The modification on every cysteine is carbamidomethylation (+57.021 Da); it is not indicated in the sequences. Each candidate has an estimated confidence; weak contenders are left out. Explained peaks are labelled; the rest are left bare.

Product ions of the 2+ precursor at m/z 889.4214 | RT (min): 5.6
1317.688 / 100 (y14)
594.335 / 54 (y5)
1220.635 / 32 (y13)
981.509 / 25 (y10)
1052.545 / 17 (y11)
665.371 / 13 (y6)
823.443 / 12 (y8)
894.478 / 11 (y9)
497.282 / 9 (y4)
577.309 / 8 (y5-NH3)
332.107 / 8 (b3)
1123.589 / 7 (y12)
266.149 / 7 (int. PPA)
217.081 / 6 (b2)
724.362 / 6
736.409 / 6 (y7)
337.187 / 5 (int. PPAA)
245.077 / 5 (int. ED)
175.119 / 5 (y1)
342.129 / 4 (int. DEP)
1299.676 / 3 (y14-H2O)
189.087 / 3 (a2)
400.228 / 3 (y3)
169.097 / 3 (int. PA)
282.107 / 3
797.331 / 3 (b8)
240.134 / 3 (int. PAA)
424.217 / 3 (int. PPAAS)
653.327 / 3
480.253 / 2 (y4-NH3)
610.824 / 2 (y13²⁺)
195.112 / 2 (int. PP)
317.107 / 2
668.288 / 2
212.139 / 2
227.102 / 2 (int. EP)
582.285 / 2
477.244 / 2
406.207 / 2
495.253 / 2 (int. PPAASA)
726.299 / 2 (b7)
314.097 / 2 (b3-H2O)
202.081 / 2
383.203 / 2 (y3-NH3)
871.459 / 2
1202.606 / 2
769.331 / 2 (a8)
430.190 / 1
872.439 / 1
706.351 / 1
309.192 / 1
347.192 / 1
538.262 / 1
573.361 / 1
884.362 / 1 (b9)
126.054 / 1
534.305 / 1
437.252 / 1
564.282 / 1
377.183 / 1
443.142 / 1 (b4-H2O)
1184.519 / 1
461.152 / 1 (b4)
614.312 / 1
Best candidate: SEDEPPAASASAAPPPQR, 0.99
Mods: none
Monoisotopic mass: 1776.8279 Da
Error: +0.2 ppm
Intensity explained: 89%
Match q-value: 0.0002
Measured neutral mass: 1776.828 Da
Residues the ladder does not order: S1-E2, P16-Q17

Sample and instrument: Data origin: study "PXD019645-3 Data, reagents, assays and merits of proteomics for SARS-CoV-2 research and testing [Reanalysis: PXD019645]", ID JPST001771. The sample: material: cells. Digestion of the proteins employed trypsin. Analysis was carried out on Orbitrap Fusion Lumos.